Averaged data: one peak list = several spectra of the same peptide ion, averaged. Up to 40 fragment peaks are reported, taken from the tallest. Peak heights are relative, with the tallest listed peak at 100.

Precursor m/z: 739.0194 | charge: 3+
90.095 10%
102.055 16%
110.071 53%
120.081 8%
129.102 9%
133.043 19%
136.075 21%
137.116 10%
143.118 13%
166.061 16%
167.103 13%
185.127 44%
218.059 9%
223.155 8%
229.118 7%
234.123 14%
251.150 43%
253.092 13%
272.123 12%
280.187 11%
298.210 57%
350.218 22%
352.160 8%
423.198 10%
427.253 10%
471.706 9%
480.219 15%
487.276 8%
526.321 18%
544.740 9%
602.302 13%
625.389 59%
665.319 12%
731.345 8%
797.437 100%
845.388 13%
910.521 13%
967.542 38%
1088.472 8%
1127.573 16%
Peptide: LHVHDENNEC(+57.02)GIGDVVEIR(+10.01)
P(correct): 99%
Calculated monoisotopic mass: 2214.0363 Da; Share of listed intensity explained: 83%; Bond coverage: 16 of 18; Species: Escherichia coli; Residues the ladder does not order: L1-H2, G13-D14
Peaks accounted for: 102.055 immonium E, 110.071 immonium H, 133.043 immonium C(cam), 185.127 y1, 218.059 C(+57.02)G internal, 223.155 a2, 229.118 VE internal, 251.150 b2, 253.092 HD internal, 272.123 GDV internal, 298.210 y2, 350.218 b3, 352.160 VHD internal, 423.198 b7++, 427.253 y3, 471.706 b8-NH3++, 480.219 b8++, 487.276 b4, 526.321 y4, 544.740 b9++, 602.302 b5, 625.389 y5, 731.345 b6, 797.437 y7, 845.388 b7, 910.521 y8, 967.542 y9, 1088.472 b9, 1127.573 y10

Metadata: Organism: Escherichia coli. The spectra were recorded with HCD fragmentation.